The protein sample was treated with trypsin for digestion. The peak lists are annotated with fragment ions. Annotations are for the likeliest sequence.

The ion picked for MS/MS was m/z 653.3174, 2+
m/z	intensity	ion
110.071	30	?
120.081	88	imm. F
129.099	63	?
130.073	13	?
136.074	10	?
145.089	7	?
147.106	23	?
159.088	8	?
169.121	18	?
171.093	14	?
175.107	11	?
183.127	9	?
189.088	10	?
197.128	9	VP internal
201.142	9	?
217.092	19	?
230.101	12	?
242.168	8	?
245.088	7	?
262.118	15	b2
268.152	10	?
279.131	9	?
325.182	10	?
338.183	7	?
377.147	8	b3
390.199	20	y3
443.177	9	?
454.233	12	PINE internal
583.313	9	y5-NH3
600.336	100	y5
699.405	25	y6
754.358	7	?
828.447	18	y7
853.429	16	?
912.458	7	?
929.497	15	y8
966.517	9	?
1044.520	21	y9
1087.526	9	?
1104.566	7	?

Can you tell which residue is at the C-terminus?
K, lysine.

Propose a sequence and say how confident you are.
FNDTEVPINEK
ID confidence: 0.99

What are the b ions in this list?
b2 and b3.

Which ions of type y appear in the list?
y3, y5, y6, y7, y8 and y9.

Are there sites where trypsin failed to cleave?
The peptide contains none.

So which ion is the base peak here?
m/z 600.336 = y5; the last 5 residues (PINEK), charge 1+.